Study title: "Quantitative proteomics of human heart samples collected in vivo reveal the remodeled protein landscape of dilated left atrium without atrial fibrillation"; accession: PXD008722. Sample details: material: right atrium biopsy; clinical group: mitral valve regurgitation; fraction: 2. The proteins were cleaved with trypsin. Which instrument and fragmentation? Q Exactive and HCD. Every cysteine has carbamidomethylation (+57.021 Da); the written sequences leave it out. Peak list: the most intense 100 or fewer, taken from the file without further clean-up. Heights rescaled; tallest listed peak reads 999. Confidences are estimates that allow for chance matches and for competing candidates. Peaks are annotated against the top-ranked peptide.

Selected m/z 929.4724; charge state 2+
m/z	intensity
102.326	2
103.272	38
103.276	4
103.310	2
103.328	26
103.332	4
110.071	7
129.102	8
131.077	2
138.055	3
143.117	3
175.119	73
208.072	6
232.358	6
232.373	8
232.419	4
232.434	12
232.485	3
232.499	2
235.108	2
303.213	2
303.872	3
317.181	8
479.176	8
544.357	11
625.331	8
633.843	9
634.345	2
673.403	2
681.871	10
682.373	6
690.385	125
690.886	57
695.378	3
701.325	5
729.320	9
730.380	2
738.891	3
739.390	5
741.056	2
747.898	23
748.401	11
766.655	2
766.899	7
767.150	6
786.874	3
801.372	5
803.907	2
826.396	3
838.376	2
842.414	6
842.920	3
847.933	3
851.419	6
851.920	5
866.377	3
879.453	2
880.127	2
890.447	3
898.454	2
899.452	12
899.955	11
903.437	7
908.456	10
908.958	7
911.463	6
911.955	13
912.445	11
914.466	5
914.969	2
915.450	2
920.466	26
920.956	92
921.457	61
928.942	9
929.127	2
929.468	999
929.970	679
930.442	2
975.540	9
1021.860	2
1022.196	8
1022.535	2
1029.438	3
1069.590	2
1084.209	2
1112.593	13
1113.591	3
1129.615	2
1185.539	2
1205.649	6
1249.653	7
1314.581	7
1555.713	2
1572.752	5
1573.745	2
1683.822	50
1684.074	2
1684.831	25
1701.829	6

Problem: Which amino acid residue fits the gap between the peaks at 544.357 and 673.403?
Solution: Subtraction gives 129.046, which matches the residue mass of glutamate (E) (129.043).

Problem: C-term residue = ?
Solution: Arginine (R)

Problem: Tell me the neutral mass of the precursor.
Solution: First m/z − 1.00728, then × 2: 1856.930 Da.

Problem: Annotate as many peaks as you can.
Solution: 175.12 y1 +R; 303.21 y2 +K; 544.36 y4 +QI; 673.40 y5 +E; 1129.62 y8 +HYR; 633.84 y9++ +H; 690.39 y10++ +I; 747.90 y11++ +D; 235.11 b2 +SF; 479.18 b4 +ED; 729.32 b6 +IH; 866.38 b7 +H; 1029.44 b8 +Y; 1185.54 b9 +R; 1314.58 b10 +E; 1555.71 b12 +QI; 1683.82 b13 +K; 842.41 b13++; 975.54 y7-NH3; 1112.59 y8-NH3; 1249.65 y9-NH3; 625.33 y9-NH3++; 681.87 y10-NH3++; 738.89 y11-H2O++; 739.39 y11-NH3++; 803.91 y12-NH3++; 701.33 a6; 920.47 prec-H2O++; 920.96 prec-NH3++; 929.47 prec++; 110.07 Imm-H; 634.35 y9++ 13C; 682.37 y10-NH3++ 13C; 690.89 y10++ 13C; 748.40 y11++ 13C; 842.92 b13++ 13C; 921.46 prec-NH3++ 13C; 929.97 prec++ 13C; 1113.59 y8-NH3 13C; 1684.83 b13 13C

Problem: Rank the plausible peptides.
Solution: SFEDIHHYREQIKR
Match probability: 0.99
Close rivals: none in contention

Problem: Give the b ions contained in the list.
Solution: b2, b4, b6, b7, b8, b9, b10, b12 and b13.

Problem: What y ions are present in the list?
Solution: y1, y2, y4, y5, y8, y9, y10 and y11.